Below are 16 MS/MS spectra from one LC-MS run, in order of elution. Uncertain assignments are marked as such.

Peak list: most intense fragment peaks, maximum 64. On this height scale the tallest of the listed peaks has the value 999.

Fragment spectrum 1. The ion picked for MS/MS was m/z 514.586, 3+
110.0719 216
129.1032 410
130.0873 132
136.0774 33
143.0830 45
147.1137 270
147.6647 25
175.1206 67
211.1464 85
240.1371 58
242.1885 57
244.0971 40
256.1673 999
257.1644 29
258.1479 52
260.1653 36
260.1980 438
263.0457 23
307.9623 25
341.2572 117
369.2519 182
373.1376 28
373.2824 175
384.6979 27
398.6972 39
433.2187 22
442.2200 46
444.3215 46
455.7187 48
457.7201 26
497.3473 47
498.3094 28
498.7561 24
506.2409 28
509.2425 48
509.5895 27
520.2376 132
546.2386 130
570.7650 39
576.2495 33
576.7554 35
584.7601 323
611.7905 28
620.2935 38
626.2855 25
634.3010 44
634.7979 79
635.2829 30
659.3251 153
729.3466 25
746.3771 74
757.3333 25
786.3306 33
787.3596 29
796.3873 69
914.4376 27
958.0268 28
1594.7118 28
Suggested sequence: RMEELHNQ(+0.98)EVQK (prob. 0.95)
Bond coverage: 8 of 11
Assignments: 129.1032 is y1-H2O; 584.7601 is b9^2; 147.1137 is y1; 110.0719 is imm. H; 659.3251 is b5; 130.0873 is y1-NH3; 520.2376 is b8^2; 546.2386 is b4; 746.3771 is y6; 796.3873 is b6; 258.1479 is y2-NH3; 455.7187 is b7^2; 509.2425 is int. EELH; 442.2200 is y7^2; 634.3010 is b10^2; 398.6972 is b6^2; 576.7554 is b9-NH3^2 isotope; 576.2495 is b9-NH3^2; 257.1644 is y2-H2O; 373.1376 is int. NQ(+0.98)E; 729.3466 is y6-NH3; 498.7561 is y8^2; 433.2187 is y7-H2O^2

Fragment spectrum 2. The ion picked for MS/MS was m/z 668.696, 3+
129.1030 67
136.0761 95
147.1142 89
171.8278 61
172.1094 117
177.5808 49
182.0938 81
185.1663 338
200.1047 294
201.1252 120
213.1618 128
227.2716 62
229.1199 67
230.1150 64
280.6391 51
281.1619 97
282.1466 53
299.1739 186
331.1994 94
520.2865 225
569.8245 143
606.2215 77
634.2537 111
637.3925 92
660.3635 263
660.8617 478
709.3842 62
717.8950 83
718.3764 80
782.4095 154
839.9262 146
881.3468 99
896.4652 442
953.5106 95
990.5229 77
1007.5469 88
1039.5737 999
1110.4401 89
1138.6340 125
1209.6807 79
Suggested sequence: VILDEGHAIRNPNAQQTK (prob. 0.90)
Bond coverage: 5 of 17
Assignments: 896.4652 is y16^2; 185.1663 is a2; 782.4095 is y14^2; 839.9262 is y15^2; 213.1618 is b2; 147.1142 is y1; 717.8950 is y13^2; 129.1030 is y1-H2O

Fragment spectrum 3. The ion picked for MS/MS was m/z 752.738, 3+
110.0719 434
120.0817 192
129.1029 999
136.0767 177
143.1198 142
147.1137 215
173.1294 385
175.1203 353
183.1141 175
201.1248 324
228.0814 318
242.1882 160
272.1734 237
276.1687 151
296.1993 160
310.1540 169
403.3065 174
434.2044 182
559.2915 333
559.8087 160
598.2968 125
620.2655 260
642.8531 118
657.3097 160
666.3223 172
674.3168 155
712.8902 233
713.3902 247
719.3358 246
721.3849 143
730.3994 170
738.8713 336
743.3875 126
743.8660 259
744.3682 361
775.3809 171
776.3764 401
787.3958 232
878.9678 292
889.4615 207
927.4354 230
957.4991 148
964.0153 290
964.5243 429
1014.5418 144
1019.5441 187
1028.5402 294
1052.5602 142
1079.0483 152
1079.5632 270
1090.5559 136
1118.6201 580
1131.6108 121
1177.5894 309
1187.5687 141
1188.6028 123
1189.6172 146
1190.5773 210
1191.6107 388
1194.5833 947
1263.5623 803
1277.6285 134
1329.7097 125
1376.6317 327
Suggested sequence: VTEGLTDVILYH(+57.02)QPDDKKK (prob. 0.70); alternatively another sequence or form (prob. 0.30)
Assignments: 129.1029 is y1-H2O; 110.0719 is imm. H; 964.5243 is y16^2 isotope; 173.1294 is a2; 201.1248 is b2; 1028.5402 is y17^2; 878.9678 is y14^2; 964.0153 is y16^2; 713.3902 is y6-NH3; 712.8902 is y11-NH3^2; 927.4354 is b16^2; 147.1137 is y1; 1019.5441 is y17-H2O^2; 136.0767 is imm. Y; 183.1141 is b2-H2O; 403.3065 is y3; 730.3994 is y6; 1079.0483 is y18^2; 721.3849 is y11^2; 1052.5602 is y8

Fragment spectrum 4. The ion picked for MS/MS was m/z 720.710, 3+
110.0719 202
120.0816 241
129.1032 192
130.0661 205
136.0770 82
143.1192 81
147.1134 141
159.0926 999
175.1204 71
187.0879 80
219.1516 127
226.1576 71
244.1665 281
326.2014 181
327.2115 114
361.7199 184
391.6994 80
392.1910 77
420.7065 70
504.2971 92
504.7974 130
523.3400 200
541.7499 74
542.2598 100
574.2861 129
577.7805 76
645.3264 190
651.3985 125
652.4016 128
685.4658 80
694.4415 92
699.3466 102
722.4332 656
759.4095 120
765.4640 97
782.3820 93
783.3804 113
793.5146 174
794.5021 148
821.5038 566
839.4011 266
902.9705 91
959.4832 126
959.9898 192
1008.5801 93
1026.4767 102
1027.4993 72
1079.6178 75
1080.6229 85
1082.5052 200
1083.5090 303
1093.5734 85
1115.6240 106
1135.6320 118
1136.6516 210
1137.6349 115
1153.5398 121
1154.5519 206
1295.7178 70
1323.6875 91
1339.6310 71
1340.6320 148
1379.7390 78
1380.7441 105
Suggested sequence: (+57.02)-RIPVQAVWAGWGHASENPK (prob. 0.70); alternatively another sequence or form (prob. 0.30)
Assignments: 159.0926 is imm. W; 722.4332 is b6; 821.5038 is b7; 244.1665 is y2; 839.4011 is y8; 110.0719 is imm. H; 523.3400 is b4; 1082.5052 is y10; 129.1032 is y1-H2O; 645.3264 is y6; 361.7199 is b6^2; 326.2014 is b5^2; 147.1134 is y1; 574.2861 is y5; 651.3985 is b5; 1153.5398 is y11; 1135.6320 is b10; 327.2115 is b2; 782.3820 is y7; 694.4415 is a6; 504.2971 is b8^2; 391.6994 is y7^2; 541.7499 is y10^2; 1339.6310 is y12; 226.1576 is y2-H2O

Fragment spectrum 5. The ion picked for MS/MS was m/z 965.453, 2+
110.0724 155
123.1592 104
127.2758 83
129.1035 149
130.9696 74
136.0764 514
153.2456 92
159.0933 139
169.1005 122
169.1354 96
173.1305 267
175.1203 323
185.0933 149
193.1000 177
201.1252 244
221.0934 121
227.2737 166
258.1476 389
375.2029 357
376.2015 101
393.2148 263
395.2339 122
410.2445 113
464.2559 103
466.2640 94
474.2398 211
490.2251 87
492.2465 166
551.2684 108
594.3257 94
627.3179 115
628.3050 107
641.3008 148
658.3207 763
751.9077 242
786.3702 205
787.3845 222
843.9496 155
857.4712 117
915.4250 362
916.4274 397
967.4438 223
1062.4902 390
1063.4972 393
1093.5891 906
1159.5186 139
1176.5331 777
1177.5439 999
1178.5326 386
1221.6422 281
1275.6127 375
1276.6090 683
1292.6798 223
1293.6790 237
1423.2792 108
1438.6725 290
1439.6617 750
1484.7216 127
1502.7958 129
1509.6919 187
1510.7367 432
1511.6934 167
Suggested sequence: SLGYAYVNFQ(+0.98)QPADAER (prob. 0.90); alternatively SLGYAYVNFQQ(+0.98)PADAER (prob. 0.05)
Bond coverage: 13 of 16
Assignments (top candidate): 1177.5439 is y10 isotope; 1176.5331 is y10; 658.3207 is y6; 136.0764 is imm. Y; 916.4274 is y8 isotope; 1063.4972 is y9 isotope; 1062.4902 is y9; 258.1476 is b3; 1275.6127 is y11; 915.4250 is y8; 375.2029 is y3; 175.1203 is y1; 1438.6725 is y12; 173.1305 is a2; 201.1252 is b2; 474.2398 is b5-H2O; 786.3702 is y7; 1509.6919 is y13; 492.2465 is b5; 641.3008 is y6-NH3; 1159.5186 is y10-NH3; 464.2559 is a5; 490.2251 is y4

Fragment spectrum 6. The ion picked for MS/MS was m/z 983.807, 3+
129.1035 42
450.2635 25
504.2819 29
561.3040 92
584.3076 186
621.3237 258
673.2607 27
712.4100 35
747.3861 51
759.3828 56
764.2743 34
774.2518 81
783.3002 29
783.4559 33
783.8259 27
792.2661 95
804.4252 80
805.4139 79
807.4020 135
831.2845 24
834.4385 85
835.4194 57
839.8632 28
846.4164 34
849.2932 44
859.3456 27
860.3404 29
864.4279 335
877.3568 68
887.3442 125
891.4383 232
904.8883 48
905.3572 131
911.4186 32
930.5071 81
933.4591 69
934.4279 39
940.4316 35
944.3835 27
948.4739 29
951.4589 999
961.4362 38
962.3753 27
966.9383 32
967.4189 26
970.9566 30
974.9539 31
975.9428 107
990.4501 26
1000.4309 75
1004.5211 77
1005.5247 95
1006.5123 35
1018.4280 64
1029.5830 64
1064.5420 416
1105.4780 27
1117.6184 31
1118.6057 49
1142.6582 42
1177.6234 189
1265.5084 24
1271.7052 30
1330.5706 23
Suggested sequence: AMEEM(+15.99)N(+0.98)GKDLEGENIEIVFAKPPDQK (prob. 0.50); alternatively AM(+15.99)EEMN(+0.98)GKDLEGENIEIVFAKPPDQK (prob. 0.30); alternatively another sequence or form (prob. 0.20)
Assignments (top candidate): 584.3076 is y5; 834.4385 is y15-NH3^2; 930.5071 is y8; 1029.5830 is y9; 1142.6582 is y10; 129.1035 is y1-H2O; 712.4100 is y6; 1271.7052 is y11; 783.3002 is b14^2; 839.8632 is b15^2; 1265.5084 is b11

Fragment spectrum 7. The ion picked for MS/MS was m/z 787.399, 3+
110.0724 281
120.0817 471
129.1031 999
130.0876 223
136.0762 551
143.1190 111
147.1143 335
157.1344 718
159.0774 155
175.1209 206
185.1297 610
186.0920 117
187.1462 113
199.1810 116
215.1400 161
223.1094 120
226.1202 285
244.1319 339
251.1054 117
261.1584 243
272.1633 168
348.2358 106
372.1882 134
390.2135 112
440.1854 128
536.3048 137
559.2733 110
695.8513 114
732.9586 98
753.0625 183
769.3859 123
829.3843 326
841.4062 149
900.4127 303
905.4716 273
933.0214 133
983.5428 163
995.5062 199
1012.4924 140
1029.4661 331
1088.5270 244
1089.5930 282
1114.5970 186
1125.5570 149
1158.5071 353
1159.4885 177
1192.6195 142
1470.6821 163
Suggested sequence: LASYLDKVQALEEAN(-17.03)NDLENK (prob. 0.35); alternatively LASYLDKVQALEEANN(-17.03)DLENK (prob. 0.35); alternatively another sequence or form (prob. 0.30)
Assignments (top candidate): 129.1031 is y1-H2O; 157.1344 is a2; 185.1297 is b2; 136.0762 is imm. Y; 1158.5071 is y10; 244.1319 is y2-NH3; 147.1143 is y1; 1029.4661 is y9; 829.3843 is y7; 900.4127 is y8; 1089.5930 is b10; 1088.5270 is y19^2; 261.1584 is y2; 130.0876 is y1-NH3; 272.1633 is b3; 1470.6821 is y13; 159.0774 is int. AS; 536.3048 is b10-H2O^2; 372.1882 is y3-H2O; 440.1854 is int. N(-17.03)NDL; 223.1094 is int. SY-CO; 251.1054 is int. SY

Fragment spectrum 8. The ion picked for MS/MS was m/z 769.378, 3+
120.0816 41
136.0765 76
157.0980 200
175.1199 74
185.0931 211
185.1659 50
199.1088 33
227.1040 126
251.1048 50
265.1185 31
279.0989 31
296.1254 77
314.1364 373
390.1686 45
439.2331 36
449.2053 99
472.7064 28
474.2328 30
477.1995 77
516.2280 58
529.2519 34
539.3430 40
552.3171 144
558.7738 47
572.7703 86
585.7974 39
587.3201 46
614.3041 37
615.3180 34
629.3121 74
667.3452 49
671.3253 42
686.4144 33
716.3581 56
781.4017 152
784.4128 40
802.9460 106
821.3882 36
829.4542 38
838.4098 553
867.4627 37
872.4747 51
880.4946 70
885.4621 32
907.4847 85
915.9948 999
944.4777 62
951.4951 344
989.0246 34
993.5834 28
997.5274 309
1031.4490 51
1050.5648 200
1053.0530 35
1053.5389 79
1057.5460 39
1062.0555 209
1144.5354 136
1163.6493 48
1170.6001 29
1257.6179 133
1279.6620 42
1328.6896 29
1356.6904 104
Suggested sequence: unassigned

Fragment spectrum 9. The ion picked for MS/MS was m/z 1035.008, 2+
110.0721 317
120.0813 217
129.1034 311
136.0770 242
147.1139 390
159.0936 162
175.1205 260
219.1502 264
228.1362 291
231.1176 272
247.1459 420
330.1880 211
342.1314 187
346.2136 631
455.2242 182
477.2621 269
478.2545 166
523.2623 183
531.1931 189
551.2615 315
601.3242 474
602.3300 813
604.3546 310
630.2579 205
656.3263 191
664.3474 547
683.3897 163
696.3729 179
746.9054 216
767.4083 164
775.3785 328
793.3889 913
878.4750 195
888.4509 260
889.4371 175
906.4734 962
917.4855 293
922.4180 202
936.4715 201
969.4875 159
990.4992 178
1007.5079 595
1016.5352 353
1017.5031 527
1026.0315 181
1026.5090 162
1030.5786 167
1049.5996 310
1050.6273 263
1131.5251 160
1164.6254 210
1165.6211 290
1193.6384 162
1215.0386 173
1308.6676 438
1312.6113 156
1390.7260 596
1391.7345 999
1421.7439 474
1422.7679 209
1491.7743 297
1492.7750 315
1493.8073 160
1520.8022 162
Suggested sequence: SDMNTVLN(+0.98)YIFSHAQVTK (prob. 0.90)
Bond coverage: 8 of 17
Assignments: 1421.7439 is y12; 1308.6676 is y11; 147.1139 is y1; 110.0721 is imm. H; 129.1034 is y1-H2O; 917.4855 is y8; 136.0770 is imm. Y; 120.0813 is imm. F; 630.2579 is b6-H2O; 531.1931 is b5-H2O; 1030.5786 is y9; 683.3897 is y6; 1026.5090 is precursor-NH3^2; 1520.8022 is y13; 1193.6384 is y10

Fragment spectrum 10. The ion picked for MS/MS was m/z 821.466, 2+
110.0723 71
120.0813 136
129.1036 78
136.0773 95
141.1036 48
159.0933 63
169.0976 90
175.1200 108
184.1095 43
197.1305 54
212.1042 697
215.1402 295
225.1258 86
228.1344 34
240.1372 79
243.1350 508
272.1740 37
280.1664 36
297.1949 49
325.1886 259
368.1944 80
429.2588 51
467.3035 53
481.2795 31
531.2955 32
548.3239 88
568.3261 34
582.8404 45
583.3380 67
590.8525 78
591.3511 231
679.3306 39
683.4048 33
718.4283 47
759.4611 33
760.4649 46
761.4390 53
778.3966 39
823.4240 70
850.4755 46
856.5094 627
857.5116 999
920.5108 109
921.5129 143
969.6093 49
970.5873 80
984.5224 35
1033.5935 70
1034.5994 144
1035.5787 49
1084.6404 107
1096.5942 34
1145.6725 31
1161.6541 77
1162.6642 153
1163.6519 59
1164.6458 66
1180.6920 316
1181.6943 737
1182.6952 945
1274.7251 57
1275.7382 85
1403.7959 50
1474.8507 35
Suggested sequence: PAAQLQIAMGIPLYR (prob. 0.90)
Bond coverage: 9 of 14
Assignments: 920.5108 is y8; 175.1200 is y1; 136.0773 is imm. Y; 169.0976 is b2; 548.3239 is y4; 1275.7382 is y11 isotope; 368.1944 is b4; 240.1372 is b3; 1161.6541 is y10; 1033.5935 is y9; 1274.7251 is y11; 141.1036 is a2; 718.4283 is y6; 531.2955 is y4-NH3; 481.2795 is b5

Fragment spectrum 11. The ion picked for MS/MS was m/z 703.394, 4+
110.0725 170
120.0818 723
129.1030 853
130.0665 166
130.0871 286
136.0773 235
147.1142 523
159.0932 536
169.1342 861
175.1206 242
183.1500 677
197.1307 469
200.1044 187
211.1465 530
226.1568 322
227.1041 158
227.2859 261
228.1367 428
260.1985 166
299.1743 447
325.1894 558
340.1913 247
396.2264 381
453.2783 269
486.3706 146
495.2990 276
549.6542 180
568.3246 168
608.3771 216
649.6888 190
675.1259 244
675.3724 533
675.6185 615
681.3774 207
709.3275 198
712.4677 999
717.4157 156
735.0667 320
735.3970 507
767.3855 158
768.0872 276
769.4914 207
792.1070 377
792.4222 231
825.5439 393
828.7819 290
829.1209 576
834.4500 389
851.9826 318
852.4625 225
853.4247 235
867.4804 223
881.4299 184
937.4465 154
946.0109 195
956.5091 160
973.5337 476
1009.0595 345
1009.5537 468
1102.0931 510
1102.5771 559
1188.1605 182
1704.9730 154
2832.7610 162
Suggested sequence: IPVQAVWAGWGH(+57.02)ASENPKLPELLLK (prob. 0.35); alternatively IPVQAVWAGWGHASE(+57.02)NPKLPELLLK (prob. 0.20); alternatively IPVQAVWAGWGHASENPK(+57.02)LPELLLK (prob. 0.15); alternatively another sequence or form (prob. 0.30)
Assignments (top candidate): 712.4677 is y6; 129.1030 is y1-H2O; 183.1500 is a2; 675.6185 is y24^4 2nd isotope; 325.1894 is int. PVQ; 159.0932 is imm. W; 675.3724 is y24^4 isotope; 211.1465 is b2; 147.1142 is y1; 1102.0931 is y19^2; 735.3970 is y19^3 isotope; 973.5337 is y17^2; 1009.5537 is y18^2 isotope; 299.1743 is int. VQA; 825.5439 is y7; 834.4500 is y22^3; 396.2264 is int. PVQA; 1009.0595 is y18^2; 735.0667 is y19^3; 851.9826 is y15^2; 130.0871 is y1-NH3; 495.2990 is int. PVQAV; 768.0872 is y20^3; 340.1913 is int. LPE; 675.1259 is y24^4; 867.4804 is y23^3; 608.3771 is b6; 681.3774 is int. PVQAVW; 110.0725 is imm. H; 568.3246 is y15^3; 260.1985 is y2; 717.4157 is y13-H2O^2; 486.3706 is y4

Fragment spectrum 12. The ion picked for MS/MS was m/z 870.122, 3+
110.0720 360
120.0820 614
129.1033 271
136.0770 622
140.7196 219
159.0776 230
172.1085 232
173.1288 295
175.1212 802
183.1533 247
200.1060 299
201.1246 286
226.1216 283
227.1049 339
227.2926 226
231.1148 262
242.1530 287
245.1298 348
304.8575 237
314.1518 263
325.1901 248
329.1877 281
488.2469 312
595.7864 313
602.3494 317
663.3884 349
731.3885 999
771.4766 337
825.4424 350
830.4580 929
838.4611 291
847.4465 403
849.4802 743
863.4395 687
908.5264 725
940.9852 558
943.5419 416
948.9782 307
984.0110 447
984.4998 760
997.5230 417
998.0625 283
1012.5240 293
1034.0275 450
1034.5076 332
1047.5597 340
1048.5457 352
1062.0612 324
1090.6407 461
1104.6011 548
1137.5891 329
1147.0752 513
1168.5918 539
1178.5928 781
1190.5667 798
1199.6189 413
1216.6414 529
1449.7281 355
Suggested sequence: LQVE(+14.02)HPVTEMITGTDLVEWQLR (prob. 0.20); alternatively LQVEHPVTE(+14.02)MITGTDLVEWQLR (prob. 0.20); alternatively another sequence or form (prob. 0.60)
Assignments (top candidate): 731.3885 is y5; 830.4580 is y6; 175.1212 is y1; 1178.5928 is b10; 1216.6414 is y10; 943.5419 is y7; 1199.6189 is y10-NH3; 110.0720 is imm. H; 1449.7281 is b13; 1047.5597 is b9; 602.3494 is y4; 242.1530 is b2

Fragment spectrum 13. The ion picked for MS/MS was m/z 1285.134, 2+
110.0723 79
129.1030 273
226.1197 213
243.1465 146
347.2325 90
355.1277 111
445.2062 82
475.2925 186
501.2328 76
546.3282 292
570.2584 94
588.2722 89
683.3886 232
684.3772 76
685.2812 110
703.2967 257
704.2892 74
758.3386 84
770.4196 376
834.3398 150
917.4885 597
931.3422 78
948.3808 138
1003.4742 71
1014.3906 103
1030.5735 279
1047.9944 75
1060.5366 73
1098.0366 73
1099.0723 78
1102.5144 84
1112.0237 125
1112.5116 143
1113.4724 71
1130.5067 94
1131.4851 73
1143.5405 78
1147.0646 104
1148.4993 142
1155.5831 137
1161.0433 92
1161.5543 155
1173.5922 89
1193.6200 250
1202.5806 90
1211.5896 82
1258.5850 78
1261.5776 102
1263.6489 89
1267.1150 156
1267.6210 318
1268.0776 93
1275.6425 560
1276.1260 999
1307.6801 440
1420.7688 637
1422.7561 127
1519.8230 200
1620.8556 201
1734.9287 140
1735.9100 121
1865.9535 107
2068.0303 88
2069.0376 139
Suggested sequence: EENKSDMNTVLNYIFSHAQVTK via the M+1 peak (prob. 0.99)
Bond coverage: 19 of 21
Assignments: 1276.1260 is precursor-NH3^2; 1420.7688 is y12; 917.4885 is y8; 1275.6425 is precursor-H2O^2; 1307.6801 is y11; 770.4196 is y7; 546.3282 is y5; 1030.5735 is y9; 129.1030 is y1-H2O; 703.2967 is b6; 1193.6200 is y10; 683.3886 is y6; 1519.8230 is y13; 475.2925 is y4; 1161.5543 is b20^2 isotope; 834.3398 is b7; 243.1465 is int. NK; 1148.4993 is b10; 1734.9287 is y15; 2069.0376 is y18 isotope; 948.3808 is b8; 1155.5831 is y20^2; 355.1277 is b3-H2O; 685.2812 is b6-H2O; 1865.9535 is y16; 1147.0646 is y20-NH3^2; 1261.5776 is b11; 570.2584 is b5-H2O; 1161.0433 is b20^2; 1202.5806 is b21-H2O^2; 347.2325 is y3; 588.2722 is b5; 2068.0303 is y18; 1102.5144 is b19-H2O^2; 445.2062 is int. NKSD; 1211.5896 is b21^2; 110.0723 is imm. H; 931.3422 is b8-NH3; 501.2328 is b4; 1131.4851 is b10-NH3; 1003.4742 is b17-NH3^2

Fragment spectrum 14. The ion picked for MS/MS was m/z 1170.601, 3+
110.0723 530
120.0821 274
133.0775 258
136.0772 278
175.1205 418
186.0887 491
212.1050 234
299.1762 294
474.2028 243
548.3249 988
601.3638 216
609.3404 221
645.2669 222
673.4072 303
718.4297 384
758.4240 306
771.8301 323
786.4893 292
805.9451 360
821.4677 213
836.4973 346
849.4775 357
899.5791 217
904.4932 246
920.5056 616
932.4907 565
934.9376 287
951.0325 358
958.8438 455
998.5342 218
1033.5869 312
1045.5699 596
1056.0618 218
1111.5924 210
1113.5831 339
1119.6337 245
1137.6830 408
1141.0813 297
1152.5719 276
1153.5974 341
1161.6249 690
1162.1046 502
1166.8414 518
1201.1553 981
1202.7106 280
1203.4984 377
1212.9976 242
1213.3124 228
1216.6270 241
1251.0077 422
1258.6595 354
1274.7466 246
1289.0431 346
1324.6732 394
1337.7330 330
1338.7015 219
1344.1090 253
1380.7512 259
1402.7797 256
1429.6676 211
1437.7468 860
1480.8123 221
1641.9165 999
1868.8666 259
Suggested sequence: LQVEH(+15.99)PC(+57.02)TEM(+15.99)VADVNLPAAQLQIAMGIPLYR (prob. 0.20); alternatively LQVEHP(+15.99)C(+57.02)TEM(+15.99)VADVNLPAAQLQIAMGIPLYR (prob. 0.10); alternatively another sequence or form (prob. 0.70)
Assignments (top candidate): 1641.9165 is y15; 548.3249 is y4; 1161.6249 is y10; 920.5056 is y8; 110.0723 is imm. H; 175.1205 is y1; 718.4297 is y6; 849.4775 is y7; 771.8301 is b13^2; 1033.5869 is y9; 934.9376 is b16^2; 136.0772 is imm. Y; 1868.8666 is b16; 1402.7797 is y12; 1274.7466 is y11; 609.3404 is int. PAAQLQ; 821.4677 is y15^2

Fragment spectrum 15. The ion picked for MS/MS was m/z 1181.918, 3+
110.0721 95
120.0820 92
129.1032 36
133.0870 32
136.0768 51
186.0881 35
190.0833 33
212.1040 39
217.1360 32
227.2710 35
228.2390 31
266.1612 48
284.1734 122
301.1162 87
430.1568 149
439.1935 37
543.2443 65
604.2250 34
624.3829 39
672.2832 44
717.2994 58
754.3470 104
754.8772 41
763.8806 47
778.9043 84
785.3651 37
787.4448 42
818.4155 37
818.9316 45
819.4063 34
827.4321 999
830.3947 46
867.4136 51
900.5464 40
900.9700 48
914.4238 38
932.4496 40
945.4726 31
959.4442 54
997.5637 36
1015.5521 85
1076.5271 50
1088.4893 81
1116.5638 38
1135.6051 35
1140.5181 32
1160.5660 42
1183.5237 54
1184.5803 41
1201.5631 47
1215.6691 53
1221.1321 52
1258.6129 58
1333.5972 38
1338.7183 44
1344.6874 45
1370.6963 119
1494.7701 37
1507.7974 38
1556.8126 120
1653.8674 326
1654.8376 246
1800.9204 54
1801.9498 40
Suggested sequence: DNAELEKLIQERSQQQEPLLC(+57.02)PSYQSYFK via the M+2 peak (prob. 0.65); alternatively another sequence or form (prob. 0.35)
Assignments: 1654.8376 is b14; 430.1568 is b4; 1556.8126 is y25^2; 120.0820 is imm. F; 301.1162 is b3; 543.2443 is b5; 1258.6129 is y20^2; 136.0768 is imm. Y; 763.8806 is b13^2; 818.9316 is b14-H2O^2; 672.2832 is b6; 754.8772 is b13-H2O^2; 1116.5638 is b19-H2O^2; 129.1032 is y1-H2O; 819.4063 is b14-NH3^2

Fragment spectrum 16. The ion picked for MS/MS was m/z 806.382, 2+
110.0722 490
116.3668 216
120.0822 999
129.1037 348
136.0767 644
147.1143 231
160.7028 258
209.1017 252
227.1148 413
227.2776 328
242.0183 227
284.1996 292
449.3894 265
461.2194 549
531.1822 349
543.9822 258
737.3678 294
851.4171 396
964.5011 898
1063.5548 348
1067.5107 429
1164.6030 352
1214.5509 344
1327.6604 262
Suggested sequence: SDMNTVLNYIFSHA (prob. 0.99)
Bond coverage: 7 of 13
Assignments: 120.0822 is imm. F; 964.5011 is y8; 136.0767 is imm. Y; 461.2194 is y4; 110.0722 is imm. H; 227.1148 is y2; 851.4171 is y7; 1164.6030 is y10; 531.1822 is b5-H2O; 1063.5548 is y9; 737.3678 is y6

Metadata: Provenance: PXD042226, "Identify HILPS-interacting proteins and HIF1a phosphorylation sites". The material is from Homo sapiens. The sample: material: RNA pull-down eluate; treatment: bait: biotinylated sense HILPS RNA. Cleaved with trypsin. Acquisition details: instrument Q Exactive, fragmentation HCD.